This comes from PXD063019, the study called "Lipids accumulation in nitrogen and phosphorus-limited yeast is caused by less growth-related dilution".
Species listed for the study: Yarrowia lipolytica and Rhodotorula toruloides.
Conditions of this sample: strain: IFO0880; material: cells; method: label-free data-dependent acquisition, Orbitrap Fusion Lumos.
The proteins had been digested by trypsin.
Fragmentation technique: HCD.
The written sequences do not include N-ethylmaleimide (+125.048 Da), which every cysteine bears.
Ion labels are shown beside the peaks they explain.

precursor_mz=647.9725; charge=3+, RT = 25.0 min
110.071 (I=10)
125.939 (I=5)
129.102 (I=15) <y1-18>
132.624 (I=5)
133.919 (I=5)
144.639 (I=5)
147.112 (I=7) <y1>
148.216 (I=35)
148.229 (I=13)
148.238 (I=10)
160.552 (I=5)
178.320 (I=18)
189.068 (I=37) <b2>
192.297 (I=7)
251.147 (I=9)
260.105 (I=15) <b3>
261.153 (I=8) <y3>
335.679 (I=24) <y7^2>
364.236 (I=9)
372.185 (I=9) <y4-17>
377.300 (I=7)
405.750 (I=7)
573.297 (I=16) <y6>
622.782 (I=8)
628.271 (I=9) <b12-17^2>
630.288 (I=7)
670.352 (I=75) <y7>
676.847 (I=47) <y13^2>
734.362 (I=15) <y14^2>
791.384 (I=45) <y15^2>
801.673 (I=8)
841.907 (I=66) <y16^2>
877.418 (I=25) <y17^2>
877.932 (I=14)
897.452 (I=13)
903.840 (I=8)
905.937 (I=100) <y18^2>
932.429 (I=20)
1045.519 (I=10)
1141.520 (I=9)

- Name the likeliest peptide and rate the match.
  MGATNDSRPDNLPPSQGGK
Confidence: high

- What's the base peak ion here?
  For m/z 905.937, the assignment is y18^2: the last 18 residues (GATNDSRPDNLPPSQGGK), charge 2+.

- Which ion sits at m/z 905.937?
  The signal at m/z 905.937 corresponds to y18^2, namely the last 18 residues (GATNDSRPDNLPPSQGGK), charge 2+.

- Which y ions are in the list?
  y1, y3, y6, y7, y13, y14, y15, y16, y17 and y18.